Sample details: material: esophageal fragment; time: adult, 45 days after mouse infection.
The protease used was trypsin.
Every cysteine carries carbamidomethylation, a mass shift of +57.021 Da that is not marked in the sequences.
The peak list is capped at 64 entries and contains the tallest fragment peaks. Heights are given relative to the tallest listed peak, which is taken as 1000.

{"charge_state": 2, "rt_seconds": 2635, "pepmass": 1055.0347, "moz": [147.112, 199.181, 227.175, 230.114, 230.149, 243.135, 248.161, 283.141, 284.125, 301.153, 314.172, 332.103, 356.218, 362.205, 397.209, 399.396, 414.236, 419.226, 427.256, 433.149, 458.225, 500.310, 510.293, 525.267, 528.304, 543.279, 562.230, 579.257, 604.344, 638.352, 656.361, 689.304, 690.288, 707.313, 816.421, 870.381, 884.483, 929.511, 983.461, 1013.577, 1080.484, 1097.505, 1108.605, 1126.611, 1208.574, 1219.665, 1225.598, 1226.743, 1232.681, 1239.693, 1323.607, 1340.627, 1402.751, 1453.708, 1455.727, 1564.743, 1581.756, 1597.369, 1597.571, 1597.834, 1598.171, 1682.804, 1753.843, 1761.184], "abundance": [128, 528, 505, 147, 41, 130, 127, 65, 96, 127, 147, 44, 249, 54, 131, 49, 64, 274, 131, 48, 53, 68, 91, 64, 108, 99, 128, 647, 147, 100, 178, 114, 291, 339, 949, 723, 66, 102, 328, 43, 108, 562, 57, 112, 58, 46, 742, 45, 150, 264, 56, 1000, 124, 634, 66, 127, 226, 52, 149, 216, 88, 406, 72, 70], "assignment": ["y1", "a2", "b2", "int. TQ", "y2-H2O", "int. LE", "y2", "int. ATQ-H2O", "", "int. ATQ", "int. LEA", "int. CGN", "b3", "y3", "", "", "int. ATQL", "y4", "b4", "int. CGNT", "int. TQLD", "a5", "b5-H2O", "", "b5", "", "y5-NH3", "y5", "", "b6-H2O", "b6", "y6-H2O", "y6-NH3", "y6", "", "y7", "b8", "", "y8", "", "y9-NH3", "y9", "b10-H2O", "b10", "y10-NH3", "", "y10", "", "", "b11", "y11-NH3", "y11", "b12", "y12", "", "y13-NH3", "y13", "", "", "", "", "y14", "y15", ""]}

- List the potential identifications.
  ILEATQLDKNLYQCGNTK
Confidence: 99%